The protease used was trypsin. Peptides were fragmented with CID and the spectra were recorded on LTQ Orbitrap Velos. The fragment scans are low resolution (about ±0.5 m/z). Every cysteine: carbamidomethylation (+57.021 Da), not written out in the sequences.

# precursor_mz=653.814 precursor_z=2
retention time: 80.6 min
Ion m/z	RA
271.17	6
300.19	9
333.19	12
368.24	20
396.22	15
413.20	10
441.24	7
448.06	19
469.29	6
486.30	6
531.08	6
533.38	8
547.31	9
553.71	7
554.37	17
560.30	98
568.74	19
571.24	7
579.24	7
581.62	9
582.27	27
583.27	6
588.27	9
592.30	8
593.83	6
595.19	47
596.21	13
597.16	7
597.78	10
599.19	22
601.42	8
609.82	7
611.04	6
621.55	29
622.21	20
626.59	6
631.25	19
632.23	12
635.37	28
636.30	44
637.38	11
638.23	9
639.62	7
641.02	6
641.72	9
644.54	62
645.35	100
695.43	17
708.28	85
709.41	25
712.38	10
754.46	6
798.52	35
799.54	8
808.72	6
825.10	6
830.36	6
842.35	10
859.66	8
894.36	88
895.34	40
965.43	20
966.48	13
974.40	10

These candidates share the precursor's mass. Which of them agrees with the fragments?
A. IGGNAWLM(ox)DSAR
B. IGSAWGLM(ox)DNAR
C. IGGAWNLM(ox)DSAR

Option A.

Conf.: 99%
Matched peaks: {"333.19": "y3", "595.19": "y5", "708.28": "y6", "894.36": "y7", "965.43": "y8", "568.74": "y10++", "413.20": "b5", "599.19": "b6", "712.38": "b7", "974.40": "b9", "396.22": "b5-NH3", "582.27": "b6-NH3", "842.35": "b8-NH3", "571.24": "a6", "448.06": "y4 or y7++", "644.54": "p-H2O++", "583.27": "b6-NH3 M+1", "596.21": "y5 M+1", "709.41": "y6 M+1", "895.34": "y7 M+1", "966.48": "y8 M+1"}